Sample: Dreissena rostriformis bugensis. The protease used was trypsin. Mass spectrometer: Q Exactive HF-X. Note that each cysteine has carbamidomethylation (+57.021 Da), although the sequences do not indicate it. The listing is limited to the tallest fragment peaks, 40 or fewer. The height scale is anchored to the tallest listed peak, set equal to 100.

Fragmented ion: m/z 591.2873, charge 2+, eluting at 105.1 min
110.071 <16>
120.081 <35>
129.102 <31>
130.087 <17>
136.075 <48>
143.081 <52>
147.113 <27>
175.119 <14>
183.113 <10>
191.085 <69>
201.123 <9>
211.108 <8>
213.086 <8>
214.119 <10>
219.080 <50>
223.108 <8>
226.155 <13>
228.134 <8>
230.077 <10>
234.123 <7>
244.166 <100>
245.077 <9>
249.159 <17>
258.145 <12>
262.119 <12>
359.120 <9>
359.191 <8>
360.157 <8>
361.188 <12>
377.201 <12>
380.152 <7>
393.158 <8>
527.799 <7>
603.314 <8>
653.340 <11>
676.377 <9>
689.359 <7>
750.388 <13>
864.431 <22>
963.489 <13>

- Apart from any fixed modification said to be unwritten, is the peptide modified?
  No, none to report.

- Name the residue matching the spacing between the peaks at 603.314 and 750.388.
  The residue mass of phenylalanine (F) is 147.068, which matches the gap of 147.074.

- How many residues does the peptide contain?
  A total of 10 residues.

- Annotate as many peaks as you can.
  * 120.08 = immonium F
* 129.10 = y1-H2O
* 130.09 = y1-NH3
* 147.11 = y1
* 191.09 = a2
* 213.09 = int(DP)
* 214.12 = int(VN)
* 219.08 = b2
* 226.16 = y2-H2O
* 234.12 = int(NF-CO)
* 244.17 = y2
* 262.12 = int(NF)
* 359.19 = y3
* 360.16 = int(MLD)
* 361.19 = int(VNF)
* 393.16 = int(NFM)
* 603.31 = y5
* 750.39 = y6
* 864.43 = y7
* 963.49 = y8

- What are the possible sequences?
  SMVNFMLDPK
Reliability: 99%

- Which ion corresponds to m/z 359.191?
  m/z: 359.191 | Ion: y3 | Description: the last 3 residues (DPK), charge 1+

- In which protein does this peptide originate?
  Thioredoxin domain-containing protein (DPMN_031692, A0A9D4M3L0, Dreissena polymorpha), residues 123 to 132.